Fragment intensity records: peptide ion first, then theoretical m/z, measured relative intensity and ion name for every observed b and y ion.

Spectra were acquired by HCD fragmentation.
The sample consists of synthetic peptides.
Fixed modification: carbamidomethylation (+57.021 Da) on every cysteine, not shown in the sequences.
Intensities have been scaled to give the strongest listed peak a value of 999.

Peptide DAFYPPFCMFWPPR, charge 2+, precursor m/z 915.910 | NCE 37
175.119 400 y1+
187.071 361 b2+
334.140 341 b3+
369.224 632 y3+
555.304 92 y4+
619.286 129 y9++
667.812 466 y10++
702.372 109 y5+
833.413 95 y6+
993.443 156 y7+
1140.512 173 y8+
1237.565 510 y9+
1334.617 999 y10+

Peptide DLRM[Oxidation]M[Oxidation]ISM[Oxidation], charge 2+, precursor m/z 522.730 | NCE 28
166.053 774 y1+
229.118 64 b2+
253.085 999 y2+
340.149 179 b5++
366.169 62 y3+
385.219 77 b3+
396.691 37 b6++
440.207 162 b7++
465.216 24 y7++
532.255 52 b4+
679.290 246 b5+
792.374 574 b6+
879.406 360 b7+

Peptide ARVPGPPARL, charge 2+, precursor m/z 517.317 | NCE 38
132.102 32 y1+
228.146 445 b2+
241.148 8 b5++
277.176 115 y5++
288.203 12 y2+
289.674 148 b6++
327.214 176 b3+
338.200 85 b7++
354.214 193 y7++
359.240 9 y3+
373.719 26 b8++
403.748 17 y8++
451.770 111 b9++
456.293 59 y4+
481.288 591 b5+
481.798 22 y9++
553.346 123 y5+
578.341 69 b6+
610.367 214 y6+
675.394 24 b7+
707.420 999 y7+
746.431 158 b8+
806.488 313 y8+

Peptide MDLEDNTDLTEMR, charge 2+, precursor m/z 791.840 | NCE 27
175.119 332 y1+
247.075 775 b2+
306.159 200 y2+
360.159 392 b3+
435.202 215 y3+
536.250 267 y4+
649.334 141 y5+
668.806 158 y11++
764.361 324 y6+
819.319 130 b7+
865.408 269 y7+
979.451 526 y8+
1094.478 999 y9+
1223.521 804 y10+
1336.605 158 y11+

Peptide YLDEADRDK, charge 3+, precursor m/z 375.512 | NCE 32
147.113 138 y1+
209.624 49 y3++
262.140 68 y2+
267.138 35 y4++
277.155 36 b2+
302.656 135 y5++
367.177 151 y6++
418.241 323 y3+
424.691 253 y7++
481.233 90 y8++
533.268 344 y4+
604.305 999 y5+
733.348 479 y6+
848.374 554 y7+

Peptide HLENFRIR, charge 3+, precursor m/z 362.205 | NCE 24
144.605 3 y2++
175.119 65 y1+
222.656 2 y3++
251.150 86 b2+
288.203 53 y2+
296.190 11 y4++
353.211 101 y5++
380.193 19 b3+
399.206 54 b6++
417.733 358 y6++
444.304 2 y3+
455.748 11 b7++
474.275 999 y7++
494.236 29 b4+
591.373 1 y4+
641.304 10 b5+
705.415 5 y5+
834.458 2 y6+

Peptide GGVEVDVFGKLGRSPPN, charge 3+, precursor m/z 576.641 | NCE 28
115.050 22 b2+
133.061 16 y1+
214.119 187 b3+
230.114 28 y2+
327.166 71 y3+
343.161 109 b4+
370.706 5 y7++
414.198 12 y4+
434.754 10 y8++
442.230 31 b5+
463.264 53 y9++
536.799 125 y10++
557.257 11 b6+
570.299 15 y5+
586.333 111 y11++
627.321 82 y6+
643.846 416 y12++
656.325 7 b7+
693.380 659 y13++
701.378 12 b14++
740.405 91 y7+
749.904 68 b15++
757.902 999 y14++
803.393 3 b8+
807.436 59 y15++
868.500 9 y8+
925.521 38 y9+
1072.590 28 y10+
1101.594 7 b11+
1171.658 3 y11+
1286.685 4 y12+

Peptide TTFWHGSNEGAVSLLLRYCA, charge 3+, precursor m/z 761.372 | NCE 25
203.103 110 b2+
250.086 210 y2+
398.213 52 y6++
413.149 131 y3+
454.755 29 y7++
466.206 13 b8++
498.271 16 y8++
530.728 40 b9++
547.805 30 y9++
559.239 161 b10++
569.250 465 y4+
594.757 320 b11++
644.291 162 b12++
673.309 72 b5+
676.356 12 y12++
682.334 999 y5+
687.807 212 b13++
733.377 43 y13++
744.349 70 b14++
795.418 882 y6+
800.891 25 b15++
817.363 25 b7+
908.502 349 y7+
931.406 41 b8+
935.484 367 b17++
995.534 797 y8+
1017.016 186 b18++
1040.507 33 y18++
1060.448 87 b9+
1094.603 141 y9+
1097.031 24 b19++
1117.470 94 b10+
1165.640 32 y10+
1188.507 482 b11+
1222.661 21 y11+
1287.575 100 b12+
1351.704 19 y12+
1374.607 43 b13+
1487.691 38 b14+

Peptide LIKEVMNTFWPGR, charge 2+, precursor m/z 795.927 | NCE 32
175.119 125 y1+
227.175 119 b2+
232.140 84 y2+
329.193 835 y3+
355.270 72 b3+
484.313 375 b4+
515.273 226 y4+
583.381 163 b5+
662.341 232 y5+
682.843 880 y11++
714.422 74 b6+
739.385 123 y12++
763.389 281 y6+
877.432 537 y7+
1008.472 999 y8+
1107.540 873 y9+
1236.583 851 y10+
1364.678 307 y11+